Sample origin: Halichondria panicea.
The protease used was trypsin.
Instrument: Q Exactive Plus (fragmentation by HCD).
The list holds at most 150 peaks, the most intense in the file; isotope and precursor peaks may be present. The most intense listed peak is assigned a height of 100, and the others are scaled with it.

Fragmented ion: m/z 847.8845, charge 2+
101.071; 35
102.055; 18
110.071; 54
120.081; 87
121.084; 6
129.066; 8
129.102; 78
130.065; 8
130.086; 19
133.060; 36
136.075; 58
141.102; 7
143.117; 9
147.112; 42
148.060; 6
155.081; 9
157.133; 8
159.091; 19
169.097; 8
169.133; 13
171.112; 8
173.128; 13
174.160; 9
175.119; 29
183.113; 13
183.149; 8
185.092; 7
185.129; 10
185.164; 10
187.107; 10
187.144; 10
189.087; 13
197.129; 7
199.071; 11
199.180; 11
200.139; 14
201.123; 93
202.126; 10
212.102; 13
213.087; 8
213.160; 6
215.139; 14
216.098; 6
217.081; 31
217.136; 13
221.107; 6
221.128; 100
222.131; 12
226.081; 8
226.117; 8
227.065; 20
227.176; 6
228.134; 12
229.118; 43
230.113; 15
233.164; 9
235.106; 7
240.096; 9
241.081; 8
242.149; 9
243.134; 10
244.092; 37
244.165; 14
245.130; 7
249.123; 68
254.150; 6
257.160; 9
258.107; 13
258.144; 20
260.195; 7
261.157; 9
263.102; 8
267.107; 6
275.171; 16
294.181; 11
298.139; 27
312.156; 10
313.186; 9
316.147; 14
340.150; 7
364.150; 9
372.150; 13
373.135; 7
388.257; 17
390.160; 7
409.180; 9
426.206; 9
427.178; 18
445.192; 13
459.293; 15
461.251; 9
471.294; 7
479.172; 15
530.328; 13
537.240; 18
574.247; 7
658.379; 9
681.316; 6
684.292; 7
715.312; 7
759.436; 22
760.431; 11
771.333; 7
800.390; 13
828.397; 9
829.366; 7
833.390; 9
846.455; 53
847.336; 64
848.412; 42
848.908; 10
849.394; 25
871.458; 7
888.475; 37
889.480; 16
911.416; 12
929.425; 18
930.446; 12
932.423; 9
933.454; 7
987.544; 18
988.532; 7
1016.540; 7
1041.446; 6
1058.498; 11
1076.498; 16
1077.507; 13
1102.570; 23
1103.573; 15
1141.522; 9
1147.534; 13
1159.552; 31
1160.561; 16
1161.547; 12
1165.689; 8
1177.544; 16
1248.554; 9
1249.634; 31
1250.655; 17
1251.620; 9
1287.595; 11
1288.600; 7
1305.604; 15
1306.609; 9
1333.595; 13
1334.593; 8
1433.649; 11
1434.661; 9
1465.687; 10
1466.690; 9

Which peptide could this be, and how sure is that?
- TFIDSVHEFTQQEN, 0.99

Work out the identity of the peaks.
Imm-Q: 101.071
Imm-E: 102.055
Imm-H: 110.071
Imm-F: 120.081
Imm-F iso1: 121.084
y1+: 133.060
a2+: 221.128
a2+ iso1: 222.131
y2-H2O+: 244.092
b2+: 249.123
internal IDS-H2O: 298.139
internal IDS: 316.147
y3-H2O+: 372.150
y3-NH3+: 373.135
y3+: 390.160
y12-NH3++: 715.312
b7+: 800.390
b8-H2O+: 911.416
b8+: 929.425
b9-H2O+: 1058.498
b9+: 1076.498
b9+ iso1: 1077.507
b10+: 1177.544
b11-H2O+: 1287.595
b11-H2O+ iso1: 1288.600
b11+: 1305.604
b11+ iso1: 1306.609
b12+: 1433.649
b12+ iso1: 1434.661

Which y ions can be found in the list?
y1 and y3.

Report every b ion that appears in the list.
b2, b7, b8, b9, b10, b11 and b12.

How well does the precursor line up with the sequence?
The theoretical m/z is 847.8865, which gives an error of -2.3 ppm.